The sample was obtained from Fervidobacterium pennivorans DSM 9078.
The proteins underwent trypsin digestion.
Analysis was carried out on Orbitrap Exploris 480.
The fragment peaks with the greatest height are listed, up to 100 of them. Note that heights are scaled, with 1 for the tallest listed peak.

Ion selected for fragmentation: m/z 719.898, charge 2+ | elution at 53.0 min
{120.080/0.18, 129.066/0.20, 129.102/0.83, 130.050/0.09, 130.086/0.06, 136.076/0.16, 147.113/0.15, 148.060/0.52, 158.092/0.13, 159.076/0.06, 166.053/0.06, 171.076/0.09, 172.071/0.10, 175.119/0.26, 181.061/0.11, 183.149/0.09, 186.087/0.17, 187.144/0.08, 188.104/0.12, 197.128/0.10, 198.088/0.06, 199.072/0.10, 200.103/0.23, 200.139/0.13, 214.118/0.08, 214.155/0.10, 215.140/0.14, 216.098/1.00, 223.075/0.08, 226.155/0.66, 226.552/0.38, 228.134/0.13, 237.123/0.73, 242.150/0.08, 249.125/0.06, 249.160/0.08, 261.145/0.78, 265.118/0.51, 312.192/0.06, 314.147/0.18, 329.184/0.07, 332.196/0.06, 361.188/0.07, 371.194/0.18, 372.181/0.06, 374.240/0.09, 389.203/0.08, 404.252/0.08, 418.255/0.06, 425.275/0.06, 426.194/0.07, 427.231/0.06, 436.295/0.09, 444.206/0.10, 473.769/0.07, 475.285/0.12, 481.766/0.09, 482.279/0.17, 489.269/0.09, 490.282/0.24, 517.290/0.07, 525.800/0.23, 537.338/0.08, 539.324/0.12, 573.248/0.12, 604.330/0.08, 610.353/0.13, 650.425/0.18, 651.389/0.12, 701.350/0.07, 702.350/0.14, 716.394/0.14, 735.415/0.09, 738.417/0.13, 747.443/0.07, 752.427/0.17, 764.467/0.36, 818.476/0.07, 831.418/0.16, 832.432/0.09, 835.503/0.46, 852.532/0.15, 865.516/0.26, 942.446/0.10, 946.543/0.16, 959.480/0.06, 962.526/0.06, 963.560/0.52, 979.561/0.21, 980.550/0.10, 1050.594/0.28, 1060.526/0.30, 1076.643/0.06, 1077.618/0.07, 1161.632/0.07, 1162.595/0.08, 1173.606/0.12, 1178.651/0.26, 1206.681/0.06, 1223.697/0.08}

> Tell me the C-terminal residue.
Glutamate, symbol E.

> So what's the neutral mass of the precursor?
Multiplying (m/z − 1.00728) by 2 gives a neutral mass of 1437.781 Da.

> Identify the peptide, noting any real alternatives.
TNPKPITLNAQLE, 99%

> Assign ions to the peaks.
y1-18 at 130.050, y1 at 148.060, a2 at 188.104, b2-18 at 198.088, b2-17 at 199.072, b2 at 216.098, y2 at 261.145, int PIT at 312.192, int NAQ at 314.147, int TLN at 329.184, y3-18 at 371.194, y3-17 at 372.181, y3 at 389.203, int PITL at 425.275, int LNAQ at 427.231, int PKPI at 436.295, b9-17^2+ at 481.766, b9^2+ at 490.282, b10-17^2+ at 517.290, b10^2+ at 525.800, int PKPIT at 537.338, int PITLNA at 610.353, int PKPITL at 650.425, b7 at 752.427, b8 at 865.516, b9-17 at 962.526, b9 at 979.561, b10 at 1050.594, b11-17 at 1161.632, b11 at 1178.651, y11-17 at 1206.681, y11 at 1223.697